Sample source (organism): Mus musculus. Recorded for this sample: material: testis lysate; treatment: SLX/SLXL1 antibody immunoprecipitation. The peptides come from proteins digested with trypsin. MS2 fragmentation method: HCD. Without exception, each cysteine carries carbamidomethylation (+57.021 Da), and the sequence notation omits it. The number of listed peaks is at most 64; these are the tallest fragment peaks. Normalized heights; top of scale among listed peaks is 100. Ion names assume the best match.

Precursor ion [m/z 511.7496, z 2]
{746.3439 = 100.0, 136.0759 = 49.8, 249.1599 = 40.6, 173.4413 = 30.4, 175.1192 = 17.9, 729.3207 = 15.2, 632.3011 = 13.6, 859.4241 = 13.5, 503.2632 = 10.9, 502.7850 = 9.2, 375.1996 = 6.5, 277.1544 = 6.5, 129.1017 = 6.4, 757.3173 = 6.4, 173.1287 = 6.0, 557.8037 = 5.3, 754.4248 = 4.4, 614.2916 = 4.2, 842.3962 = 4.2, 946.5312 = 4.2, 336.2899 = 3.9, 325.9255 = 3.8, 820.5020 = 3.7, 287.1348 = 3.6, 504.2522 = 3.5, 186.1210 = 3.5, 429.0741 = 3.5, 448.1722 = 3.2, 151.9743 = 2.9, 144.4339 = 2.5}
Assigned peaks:
175.12 y1
375.20 y3
503.26 y4
632.30 y5
746.34 y6
859.42 y7
277.15 b2
287.13 y2-NH3
614.29 y5-H2O
729.32 y6-NH3
842.40 y7-NH3
249.16 a2
136.08 Y immonium
Leading candidate: YINEQAER - 99%
Monoisotopic mass: 1021.4829 Da | Explained intensity: 74% | Cleavages seen: 6 of 7 | Source protein: Dynein axonemal heavy chain 8 (Dnah8, Q91XQ0) | Protein positions: 3300-3307 | Organism: Mus musculus